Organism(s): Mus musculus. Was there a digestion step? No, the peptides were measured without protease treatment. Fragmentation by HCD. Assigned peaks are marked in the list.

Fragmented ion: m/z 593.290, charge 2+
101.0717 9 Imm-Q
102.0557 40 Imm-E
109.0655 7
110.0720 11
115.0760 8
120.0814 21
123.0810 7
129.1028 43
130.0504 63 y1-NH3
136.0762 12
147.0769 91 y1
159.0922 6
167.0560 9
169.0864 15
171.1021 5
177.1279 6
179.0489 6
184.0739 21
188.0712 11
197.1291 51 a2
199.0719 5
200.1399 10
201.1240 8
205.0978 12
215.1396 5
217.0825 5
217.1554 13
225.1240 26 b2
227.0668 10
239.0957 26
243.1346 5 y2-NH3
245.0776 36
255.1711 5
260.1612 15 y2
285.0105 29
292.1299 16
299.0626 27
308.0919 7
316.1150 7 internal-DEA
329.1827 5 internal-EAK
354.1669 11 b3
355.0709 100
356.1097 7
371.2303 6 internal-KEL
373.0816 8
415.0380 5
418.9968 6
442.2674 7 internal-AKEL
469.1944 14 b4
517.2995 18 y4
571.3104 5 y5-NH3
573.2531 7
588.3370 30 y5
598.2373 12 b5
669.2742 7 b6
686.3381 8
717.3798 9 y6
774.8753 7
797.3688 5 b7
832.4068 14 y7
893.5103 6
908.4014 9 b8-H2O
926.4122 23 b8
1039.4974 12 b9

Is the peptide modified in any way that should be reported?
Yes. Present: cyclisation to pyroglutamate on the N-terminus.

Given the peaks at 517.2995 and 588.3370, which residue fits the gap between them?
The residue matching the gap of 71.0375 is alanine (A), residue mass 71.0371.

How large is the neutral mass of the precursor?
Taking the proton mass 1.00728 off the m/z and then multiplying by 2 gives 1184.565 Da.

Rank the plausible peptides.
(-17.03)-QLEDEAKELQ (0.99)

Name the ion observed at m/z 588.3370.
For m/z 588.3370, the assignment is y5: the last 5 residues (AKELQ), charge 1+.

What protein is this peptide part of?
Proenkephalin-A (Penk, P22005), residues 199 to 208.

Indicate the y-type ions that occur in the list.
y1, y2, y4, y5, y6 and y7.

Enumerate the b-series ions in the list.
b2, b3, b4, b5, b6, b7, b8 and b9.